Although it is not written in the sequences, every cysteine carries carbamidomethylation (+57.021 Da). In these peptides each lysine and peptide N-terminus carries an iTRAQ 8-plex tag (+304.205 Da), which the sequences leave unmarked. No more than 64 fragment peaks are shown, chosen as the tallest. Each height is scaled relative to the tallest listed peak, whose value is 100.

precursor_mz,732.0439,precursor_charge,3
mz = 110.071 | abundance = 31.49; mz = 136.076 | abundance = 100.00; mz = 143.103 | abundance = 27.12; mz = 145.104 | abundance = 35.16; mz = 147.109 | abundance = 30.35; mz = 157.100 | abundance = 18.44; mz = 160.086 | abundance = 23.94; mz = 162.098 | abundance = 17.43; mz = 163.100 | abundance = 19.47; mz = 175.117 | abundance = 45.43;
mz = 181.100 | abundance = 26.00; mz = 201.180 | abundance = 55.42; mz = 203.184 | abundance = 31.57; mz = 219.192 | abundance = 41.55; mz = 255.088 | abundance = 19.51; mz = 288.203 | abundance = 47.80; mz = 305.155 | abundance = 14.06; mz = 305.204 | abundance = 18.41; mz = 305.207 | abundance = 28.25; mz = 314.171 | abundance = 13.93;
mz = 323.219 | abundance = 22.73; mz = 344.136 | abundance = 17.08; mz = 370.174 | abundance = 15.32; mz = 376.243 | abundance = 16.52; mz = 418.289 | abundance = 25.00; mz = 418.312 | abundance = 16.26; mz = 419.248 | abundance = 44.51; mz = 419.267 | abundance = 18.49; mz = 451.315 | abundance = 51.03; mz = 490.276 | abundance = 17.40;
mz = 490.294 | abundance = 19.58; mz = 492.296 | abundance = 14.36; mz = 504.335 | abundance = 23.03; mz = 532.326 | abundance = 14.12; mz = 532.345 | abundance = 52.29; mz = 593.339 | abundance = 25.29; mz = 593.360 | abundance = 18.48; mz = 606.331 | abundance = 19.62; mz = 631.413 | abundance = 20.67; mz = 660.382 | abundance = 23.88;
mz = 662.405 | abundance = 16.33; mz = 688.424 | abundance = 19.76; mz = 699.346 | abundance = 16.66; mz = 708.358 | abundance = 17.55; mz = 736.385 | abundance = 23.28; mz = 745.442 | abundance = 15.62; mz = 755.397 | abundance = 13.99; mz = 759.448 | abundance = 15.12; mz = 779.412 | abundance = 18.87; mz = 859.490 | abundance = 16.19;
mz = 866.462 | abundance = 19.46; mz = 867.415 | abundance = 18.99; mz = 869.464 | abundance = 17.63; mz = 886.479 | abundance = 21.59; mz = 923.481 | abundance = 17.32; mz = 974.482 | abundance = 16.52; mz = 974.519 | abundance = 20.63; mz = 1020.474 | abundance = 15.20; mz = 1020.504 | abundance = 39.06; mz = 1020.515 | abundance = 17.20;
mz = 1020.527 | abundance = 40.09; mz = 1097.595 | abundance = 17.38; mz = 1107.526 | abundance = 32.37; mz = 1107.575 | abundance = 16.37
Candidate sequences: {"LNVGGNDISPSQDTGLFR": "99%"}
Molecular formula: C87[13C]7H152N27[15N]O32; Monoisotopic mass: 2193.1333 Da; Mass error: -10.7 ppm; Intensity explained: 22%; Backbone bonds with an ion: 13 of 17; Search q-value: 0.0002; Observed mass: 2193.110 Da
Fragment matches:
mz = 110.071 | abundance = 31.49 | assignment = ?; mz = 136.076 | abundance = 100.00 | assignment = ?; mz = 143.103 | abundance = 27.12 | assignment = ?; mz = 145.104 | abundance = 35.16 | assignment = ?; mz = 147.109 | abundance = 30.35 | assignment = ?; mz = 157.100 | abundance = 18.44 | assignment = ?; mz = 160.086 | abundance = 23.94 | assignment = ?; mz = 162.098 | abundance = 17.43 | assignment = ?; mz = 163.100 | abundance = 19.47 | assignment = ?; mz = 175.117 | abundance = 45.43 | assignment = y1+;
mz = 181.100 | abundance = 26.00 | assignment = ?; mz = 201.180 | abundance = 55.42 | assignment = ?; mz = 203.184 | abundance = 31.57 | assignment = ?; mz = 219.192 | abundance = 41.55 | assignment = ?; mz = 255.088 | abundance = 19.51 | assignment = ?; mz = 288.203 | abundance = 47.80 | assignment = ?; mz = 305.155 | abundance = 14.06 | assignment = y2-NH3+; mz = 305.204 | abundance = 18.41 | assignment = ?; mz = 305.207 | abundance = 28.25 | assignment = ?; mz = 314.171 | abundance = 13.93 | assignment = ?;
mz = 323.219 | abundance = 22.73 | assignment = ?; mz = 344.136 | abundance = 17.08 | assignment = ?; mz = 370.174 | abundance = 15.32 | assignment = ?; mz = 376.243 | abundance = 16.52 | assignment = ?; mz = 418.289 | abundance = 25.00 | assignment = b1+; mz = 418.312 | abundance = 16.26 | assignment = ?; mz = 419.248 | abundance = 44.51 | assignment = ?; mz = 419.267 | abundance = 18.49 | assignment = ?; mz = 451.315 | abundance = 51.03 | assignment = ?; mz = 490.276 | abundance = 17.40 | assignment = ?;
mz = 490.294 | abundance = 19.58 | assignment = ?; mz = 492.296 | abundance = 14.36 | assignment = y4+; mz = 504.335 | abundance = 23.03 | assignment = a2+; mz = 532.326 | abundance = 14.12 | assignment = ?; mz = 532.345 | abundance = 52.29 | assignment = b2+; mz = 593.339 | abundance = 25.29 | assignment = y5+; mz = 593.360 | abundance = 18.48 | assignment = ?; mz = 606.331 | abundance = 19.62 | assignment = ?; mz = 631.413 | abundance = 20.67 | assignment = b3+; mz = 660.382 | abundance = 23.88 | assignment = ?;
mz = 662.405 | abundance = 16.33 | assignment = ?; mz = 688.424 | abundance = 19.76 | assignment = b4+; mz = 699.346 | abundance = 16.66 | assignment = ?; mz = 708.358 | abundance = 17.55 | assignment = y6+; mz = 736.385 | abundance = 23.28 | assignment = ?; mz = 745.442 | abundance = 15.62 | assignment = b5+; mz = 755.397 | abundance = 13.99 | assignment = ?; mz = 759.448 | abundance = 15.12 | assignment = ?; mz = 779.412 | abundance = 18.87 | assignment = ?; mz = 859.490 | abundance = 16.19 | assignment = b6+;
mz = 866.462 | abundance = 19.46 | assignment = ?; mz = 867.415 | abundance = 18.99 | assignment = ?; mz = 869.464 | abundance = 17.63 | assignment = ?; mz = 886.479 | abundance = 21.59 | assignment = ?; mz = 923.481 | abundance = 17.32 | assignment = ?; mz = 974.482 | abundance = 16.52 | assignment = ?; mz = 974.519 | abundance = 20.63 | assignment = b7+; mz = 1020.474 | abundance = 15.20 | assignment = ?; mz = 1020.504 | abundance = 39.06 | assignment = ?; mz = 1020.515 | abundance = 17.20 | assignment = y9+;
mz = 1020.527 | abundance = 40.09 | assignment = ?; mz = 1097.595 | abundance = 17.38 | assignment = ?; mz = 1107.526 | abundance = 32.37 | assignment = y10+; mz = 1107.575 | abundance = 16.37 | assignment = ?

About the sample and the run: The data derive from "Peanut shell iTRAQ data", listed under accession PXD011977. Sample from Arachis hypogaea. The protease here was trypsin. The instrument used was TripleTOF 5600.